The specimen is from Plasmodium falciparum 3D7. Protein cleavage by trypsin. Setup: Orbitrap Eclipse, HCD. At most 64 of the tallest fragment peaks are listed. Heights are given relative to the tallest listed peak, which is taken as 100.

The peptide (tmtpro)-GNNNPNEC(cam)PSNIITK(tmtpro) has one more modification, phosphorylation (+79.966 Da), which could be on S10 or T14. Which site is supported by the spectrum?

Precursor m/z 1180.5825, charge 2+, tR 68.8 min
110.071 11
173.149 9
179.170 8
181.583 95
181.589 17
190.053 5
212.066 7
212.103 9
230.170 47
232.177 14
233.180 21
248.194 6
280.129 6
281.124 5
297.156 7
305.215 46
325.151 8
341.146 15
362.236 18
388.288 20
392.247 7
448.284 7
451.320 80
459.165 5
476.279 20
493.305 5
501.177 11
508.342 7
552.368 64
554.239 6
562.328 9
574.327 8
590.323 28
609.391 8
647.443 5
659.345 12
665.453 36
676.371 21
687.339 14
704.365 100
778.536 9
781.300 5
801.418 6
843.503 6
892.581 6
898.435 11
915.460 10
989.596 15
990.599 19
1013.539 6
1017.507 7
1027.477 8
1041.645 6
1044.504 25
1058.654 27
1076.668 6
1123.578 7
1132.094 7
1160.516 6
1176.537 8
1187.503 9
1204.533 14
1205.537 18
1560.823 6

y2 at 552.368, y3 at 665.453 and y4 at 778.536 will fit S10 but will not fit T14. The modified site is S10, giving (tmtpro)-GNNNPNEC(cam)PS(ph)NIITK(tmtpro).

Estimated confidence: 0.99
What each peak is:
212.103 → internal NP
305.215 → intact tag
341.146 → internal PNE
362.236 → b1
448.284 → a2
451.320 → y1
476.279 → b2
501.177 → internal PNEC(cam)
552.368 → y2
562.328 → a3
590.323 → b3
647.443 → y3-H2O
665.453 → y3
676.371 → a4
687.339 → b4-NH3
704.365 → b4
778.536 → y4
801.418 → b5
892.581 → y5
898.435 → b6-NH3
915.460 → b6
1027.477 → b7-NH3
1044.504 → b7
1058.654 → y7-H3PO4
1176.537 → a8
1187.503 → b8-NH3
1204.533 → b8
1205.537 → b8+i